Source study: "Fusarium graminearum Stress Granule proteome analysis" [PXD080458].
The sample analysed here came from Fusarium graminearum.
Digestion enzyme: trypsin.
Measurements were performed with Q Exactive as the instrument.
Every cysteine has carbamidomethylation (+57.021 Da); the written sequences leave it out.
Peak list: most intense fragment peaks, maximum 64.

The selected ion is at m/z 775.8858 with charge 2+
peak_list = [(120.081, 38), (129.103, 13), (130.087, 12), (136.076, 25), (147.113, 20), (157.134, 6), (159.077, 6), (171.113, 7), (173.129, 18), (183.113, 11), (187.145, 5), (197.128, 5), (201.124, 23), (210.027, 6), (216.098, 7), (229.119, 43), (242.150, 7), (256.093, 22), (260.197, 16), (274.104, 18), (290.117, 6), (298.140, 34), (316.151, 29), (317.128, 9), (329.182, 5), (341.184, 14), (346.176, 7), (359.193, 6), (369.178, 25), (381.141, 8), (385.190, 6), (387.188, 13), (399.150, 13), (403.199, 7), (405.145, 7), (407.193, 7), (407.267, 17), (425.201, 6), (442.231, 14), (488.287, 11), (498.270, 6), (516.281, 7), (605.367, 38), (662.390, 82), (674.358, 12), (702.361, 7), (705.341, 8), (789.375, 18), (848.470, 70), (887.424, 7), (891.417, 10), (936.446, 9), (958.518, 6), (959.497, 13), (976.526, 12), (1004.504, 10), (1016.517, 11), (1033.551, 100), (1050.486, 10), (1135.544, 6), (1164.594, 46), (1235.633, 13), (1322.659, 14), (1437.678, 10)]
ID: LDSAMGQWGPTFIK [99%]
Mods: none | Molecular formula: C71H107N17O20S | Bond coverage: 12 of 13 | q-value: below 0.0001 | Precursor neutral mass: 1549.757 Da | Stretches of unproven order: P10-T11
Matched peaks:
ion	m/z
y9	1033.55
y6	662.39
y7	848.47
y10	1164.59
b2	229.12
y5	605.37
Imm-F	120.08
b3-H2O	298.14
b3	316.15
b4-H2O	369.18
a2	201.12
internal-DSA-H2O	256.09
y1	147.11
internal-DSA	274.10
y3	407.27
y2	260.20
y12	1322.66
y11	1235.63
y1-H2O	129.10
b4	387.19
y8-NH3	959.50
y1-NH3	130.09
y8	976.53
y9-NH3	1016.52
y13	1437.68
internal-MGQ	317.13
internal-DSAM	405.15
internal-GPTF	403.20
internal-PTF	346.18
internal-SA	159.08
a4	359.19
internal-SAM	290.12
y8-H2O	958.52